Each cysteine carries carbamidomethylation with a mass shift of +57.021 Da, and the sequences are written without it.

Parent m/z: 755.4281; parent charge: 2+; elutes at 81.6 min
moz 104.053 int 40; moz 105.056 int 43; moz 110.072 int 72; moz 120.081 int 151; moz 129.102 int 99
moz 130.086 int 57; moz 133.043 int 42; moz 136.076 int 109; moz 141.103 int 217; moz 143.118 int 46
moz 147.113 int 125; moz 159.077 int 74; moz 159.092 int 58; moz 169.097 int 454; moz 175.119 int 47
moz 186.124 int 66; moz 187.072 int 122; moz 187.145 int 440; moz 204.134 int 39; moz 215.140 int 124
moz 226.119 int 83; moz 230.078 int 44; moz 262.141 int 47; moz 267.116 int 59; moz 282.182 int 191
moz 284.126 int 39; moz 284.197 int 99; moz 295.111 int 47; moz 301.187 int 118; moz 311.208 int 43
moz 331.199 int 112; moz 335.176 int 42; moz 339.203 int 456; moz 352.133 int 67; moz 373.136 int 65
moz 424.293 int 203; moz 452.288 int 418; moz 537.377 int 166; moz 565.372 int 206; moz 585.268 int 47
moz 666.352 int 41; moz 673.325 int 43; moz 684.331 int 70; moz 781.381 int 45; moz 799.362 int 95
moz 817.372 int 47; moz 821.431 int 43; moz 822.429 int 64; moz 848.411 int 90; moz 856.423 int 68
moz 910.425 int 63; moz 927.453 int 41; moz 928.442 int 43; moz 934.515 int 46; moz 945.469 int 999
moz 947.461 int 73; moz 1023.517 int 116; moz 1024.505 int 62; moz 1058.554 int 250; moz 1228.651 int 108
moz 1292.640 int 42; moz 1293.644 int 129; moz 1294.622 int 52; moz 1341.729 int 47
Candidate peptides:
1. PALGILPPENFVDK [99%]
Elemental formula: C71H112N16O20
Theoretical neutral mass: 1508.8239 Da
Precursor mass error: +11.8 ppm
Cleavages seen: 8 of 13
From protein: 4-aminobutyrate aminotransferase, mitochondrial (Abat, P61922)
Measured neutral mass: 1508.842 Da
Peaks accounted for:
945.469: y8
339.203: b4
169.097: b2
452.288: b5
1058.554: y9
141.103: a2
565.372: b6
424.293: a5
282.182: b3
537.377: a6
120.081: Imm-F
147.113: y1
1228.651: y11
284.197: int(LGI)
129.102: y1-H2O
848.411: y7
130.086: y1-NH3
585.268: int(PPENF)
262.141: y2
311.208: a4
928.442: y8-NH3
927.453: y8-H2O

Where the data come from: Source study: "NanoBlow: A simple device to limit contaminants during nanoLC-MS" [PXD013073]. The sample was taken from Mus musculus. The sample: material: brain tryptic digest; dose: 100 ng peptide injected. Digestion was done with trypsin. MS/MS on Q Exactive, fragmentation by HCD.